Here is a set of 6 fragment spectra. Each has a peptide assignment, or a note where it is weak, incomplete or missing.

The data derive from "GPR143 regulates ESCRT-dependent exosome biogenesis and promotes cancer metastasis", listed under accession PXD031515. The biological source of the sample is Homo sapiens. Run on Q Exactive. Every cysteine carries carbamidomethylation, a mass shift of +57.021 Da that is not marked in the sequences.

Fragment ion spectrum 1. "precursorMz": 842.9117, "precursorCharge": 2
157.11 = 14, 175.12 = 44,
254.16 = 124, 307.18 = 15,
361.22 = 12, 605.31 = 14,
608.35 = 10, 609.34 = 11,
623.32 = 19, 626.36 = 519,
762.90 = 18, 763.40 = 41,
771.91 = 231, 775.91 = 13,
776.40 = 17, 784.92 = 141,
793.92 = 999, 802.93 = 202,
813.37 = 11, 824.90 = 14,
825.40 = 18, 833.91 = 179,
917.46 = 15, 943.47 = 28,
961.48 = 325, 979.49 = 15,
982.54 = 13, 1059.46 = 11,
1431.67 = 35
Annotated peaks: no assignments
Ranked matches: unassigned

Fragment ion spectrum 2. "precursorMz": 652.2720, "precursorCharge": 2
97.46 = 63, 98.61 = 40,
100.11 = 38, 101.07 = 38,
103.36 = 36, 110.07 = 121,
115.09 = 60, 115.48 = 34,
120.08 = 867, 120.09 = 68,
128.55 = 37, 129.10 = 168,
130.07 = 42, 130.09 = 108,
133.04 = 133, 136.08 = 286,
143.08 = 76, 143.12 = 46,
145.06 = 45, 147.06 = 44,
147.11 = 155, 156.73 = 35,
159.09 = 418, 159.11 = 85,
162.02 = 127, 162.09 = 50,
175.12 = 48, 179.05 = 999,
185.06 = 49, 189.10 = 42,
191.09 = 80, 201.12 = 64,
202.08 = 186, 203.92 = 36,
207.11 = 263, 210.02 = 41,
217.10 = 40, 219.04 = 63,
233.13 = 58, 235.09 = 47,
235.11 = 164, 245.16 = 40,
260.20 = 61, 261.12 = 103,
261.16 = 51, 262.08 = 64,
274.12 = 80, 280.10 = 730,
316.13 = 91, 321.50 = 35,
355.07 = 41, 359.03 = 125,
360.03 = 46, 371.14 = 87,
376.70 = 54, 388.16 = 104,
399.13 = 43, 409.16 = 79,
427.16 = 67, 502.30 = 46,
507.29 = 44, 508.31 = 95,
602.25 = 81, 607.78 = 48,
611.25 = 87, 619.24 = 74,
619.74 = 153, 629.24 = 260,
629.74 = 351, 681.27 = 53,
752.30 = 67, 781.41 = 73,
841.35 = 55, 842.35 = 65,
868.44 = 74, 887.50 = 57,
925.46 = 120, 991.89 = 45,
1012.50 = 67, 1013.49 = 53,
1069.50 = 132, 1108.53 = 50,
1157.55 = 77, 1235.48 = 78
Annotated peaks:
- 147.11: y1
- 260.20: y2
- 508.31: y4
- 235.11: b2
- 129.10: y1-H2O
- 130.09: y1-NH3
- 217.10: b2-H2O
- 207.11: a2
- 120.08: imm F
Ranked matches:
* SFNLS[+79.9663]S[+79.9663]TFIK (confidence 85%)
* S[+79.9663]FNLS[+79.9663]STFIK (confidence 10%)
Precursor error: -0.3 ppm

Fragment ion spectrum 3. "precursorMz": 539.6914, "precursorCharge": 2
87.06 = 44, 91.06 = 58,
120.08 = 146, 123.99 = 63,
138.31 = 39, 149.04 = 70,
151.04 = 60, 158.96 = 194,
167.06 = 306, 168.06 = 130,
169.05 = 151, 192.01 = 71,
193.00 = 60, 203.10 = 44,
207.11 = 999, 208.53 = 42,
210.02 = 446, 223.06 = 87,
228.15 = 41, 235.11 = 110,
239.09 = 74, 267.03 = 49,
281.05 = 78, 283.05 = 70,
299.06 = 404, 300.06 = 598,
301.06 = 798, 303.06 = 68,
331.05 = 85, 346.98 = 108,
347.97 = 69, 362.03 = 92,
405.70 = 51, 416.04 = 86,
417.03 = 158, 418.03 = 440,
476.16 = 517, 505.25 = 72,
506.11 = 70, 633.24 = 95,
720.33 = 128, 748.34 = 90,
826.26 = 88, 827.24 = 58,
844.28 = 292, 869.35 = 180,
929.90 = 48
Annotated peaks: no assignments
Ranked matches: no peptide assigned

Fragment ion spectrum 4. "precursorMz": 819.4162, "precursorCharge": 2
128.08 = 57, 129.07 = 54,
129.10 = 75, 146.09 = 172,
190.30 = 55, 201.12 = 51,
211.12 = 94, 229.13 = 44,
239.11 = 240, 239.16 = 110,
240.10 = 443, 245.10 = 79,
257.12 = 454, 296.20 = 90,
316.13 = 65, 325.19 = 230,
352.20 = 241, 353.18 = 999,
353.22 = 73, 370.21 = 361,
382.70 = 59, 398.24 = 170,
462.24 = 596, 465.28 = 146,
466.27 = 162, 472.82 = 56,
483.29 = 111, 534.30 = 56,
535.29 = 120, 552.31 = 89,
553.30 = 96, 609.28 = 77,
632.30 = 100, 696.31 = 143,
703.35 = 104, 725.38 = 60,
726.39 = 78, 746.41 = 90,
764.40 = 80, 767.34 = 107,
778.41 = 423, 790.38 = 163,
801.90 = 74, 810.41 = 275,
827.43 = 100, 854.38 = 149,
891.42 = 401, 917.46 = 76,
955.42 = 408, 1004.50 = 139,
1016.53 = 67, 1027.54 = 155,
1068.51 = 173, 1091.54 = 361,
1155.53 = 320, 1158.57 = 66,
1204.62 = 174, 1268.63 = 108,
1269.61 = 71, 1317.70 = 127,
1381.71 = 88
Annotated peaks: no assignments
Ranked matches: unidentified

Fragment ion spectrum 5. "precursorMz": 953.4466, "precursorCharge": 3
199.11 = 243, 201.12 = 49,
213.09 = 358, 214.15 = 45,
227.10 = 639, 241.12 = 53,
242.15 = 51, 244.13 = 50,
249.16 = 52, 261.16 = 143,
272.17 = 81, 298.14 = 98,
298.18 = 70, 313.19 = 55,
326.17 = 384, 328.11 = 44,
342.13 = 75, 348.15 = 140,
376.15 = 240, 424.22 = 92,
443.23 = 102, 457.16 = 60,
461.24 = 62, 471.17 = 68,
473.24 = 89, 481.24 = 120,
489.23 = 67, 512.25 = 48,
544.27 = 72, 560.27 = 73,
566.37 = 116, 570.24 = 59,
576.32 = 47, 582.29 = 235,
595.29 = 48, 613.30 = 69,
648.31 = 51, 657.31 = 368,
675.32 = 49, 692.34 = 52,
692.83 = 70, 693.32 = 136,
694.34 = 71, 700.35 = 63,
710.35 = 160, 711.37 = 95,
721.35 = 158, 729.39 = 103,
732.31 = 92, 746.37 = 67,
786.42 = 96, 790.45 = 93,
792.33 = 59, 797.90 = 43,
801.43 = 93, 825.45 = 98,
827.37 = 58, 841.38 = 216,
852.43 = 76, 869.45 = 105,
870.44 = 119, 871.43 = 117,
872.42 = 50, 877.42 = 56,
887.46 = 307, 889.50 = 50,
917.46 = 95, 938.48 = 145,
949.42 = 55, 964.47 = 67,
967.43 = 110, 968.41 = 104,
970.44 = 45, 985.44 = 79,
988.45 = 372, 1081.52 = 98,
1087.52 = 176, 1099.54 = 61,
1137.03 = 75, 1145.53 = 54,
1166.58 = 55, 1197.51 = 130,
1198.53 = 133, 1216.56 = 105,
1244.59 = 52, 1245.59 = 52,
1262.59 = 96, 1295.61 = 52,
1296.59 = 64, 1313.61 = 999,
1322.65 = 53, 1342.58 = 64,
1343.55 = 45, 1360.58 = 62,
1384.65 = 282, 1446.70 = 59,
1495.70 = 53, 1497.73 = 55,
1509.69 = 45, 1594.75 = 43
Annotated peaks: no assignments
Ranked matches: no confident match

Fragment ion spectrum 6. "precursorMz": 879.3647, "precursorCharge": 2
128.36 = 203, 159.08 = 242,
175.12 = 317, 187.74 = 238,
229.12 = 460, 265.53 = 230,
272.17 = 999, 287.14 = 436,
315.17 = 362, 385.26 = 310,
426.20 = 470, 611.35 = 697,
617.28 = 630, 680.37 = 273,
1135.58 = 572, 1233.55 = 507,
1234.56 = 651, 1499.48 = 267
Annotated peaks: no assignments
Ranked matches: no confident match